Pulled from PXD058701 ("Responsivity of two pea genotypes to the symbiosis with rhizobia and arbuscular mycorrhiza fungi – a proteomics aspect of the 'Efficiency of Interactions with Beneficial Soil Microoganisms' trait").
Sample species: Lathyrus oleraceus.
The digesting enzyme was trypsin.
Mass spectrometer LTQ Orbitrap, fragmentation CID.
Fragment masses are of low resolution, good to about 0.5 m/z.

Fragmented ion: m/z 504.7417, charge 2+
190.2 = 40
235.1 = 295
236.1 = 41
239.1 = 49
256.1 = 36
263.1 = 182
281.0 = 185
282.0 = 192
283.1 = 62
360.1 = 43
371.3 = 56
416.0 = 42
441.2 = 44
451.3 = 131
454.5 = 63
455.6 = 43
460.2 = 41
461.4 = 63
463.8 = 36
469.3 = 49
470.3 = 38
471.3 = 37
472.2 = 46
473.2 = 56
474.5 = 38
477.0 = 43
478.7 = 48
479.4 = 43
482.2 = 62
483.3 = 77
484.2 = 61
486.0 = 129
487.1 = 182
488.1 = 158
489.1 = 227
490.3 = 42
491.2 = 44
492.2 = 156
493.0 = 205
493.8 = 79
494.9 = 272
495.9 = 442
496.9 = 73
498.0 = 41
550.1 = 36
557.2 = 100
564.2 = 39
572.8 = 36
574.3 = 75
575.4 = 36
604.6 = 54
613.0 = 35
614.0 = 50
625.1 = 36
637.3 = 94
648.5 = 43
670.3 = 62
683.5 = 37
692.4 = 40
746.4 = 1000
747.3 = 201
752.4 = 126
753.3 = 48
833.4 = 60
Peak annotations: {"y(3)": 360.1, "y(5)": 574.3, "y(7)": 746.4, "b(2)": 263.1, "b(5)": 550.1, "y(5)-NH3": 557.2, "a(2)": 235.1, "precursor-H2O 2+": 495.9, "y(5) 13C": 575.4, "y(7) 13C": 747.3}
Interpretation: YVGDDVNAR, probability 0.90
PTMs: none; Molecular formula: C42H65N13O16; Calculated monoisotopic mass: 1007.4672 Da; Mass error: +1.6 ppm; Intensity explained: 37%; Backbone bonds with an ion: 4 of 8; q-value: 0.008; Precursor neutral mass: 1007.469 Da; Order not fixed by the main ion series: Y1-V2, G3-D4, N7-R9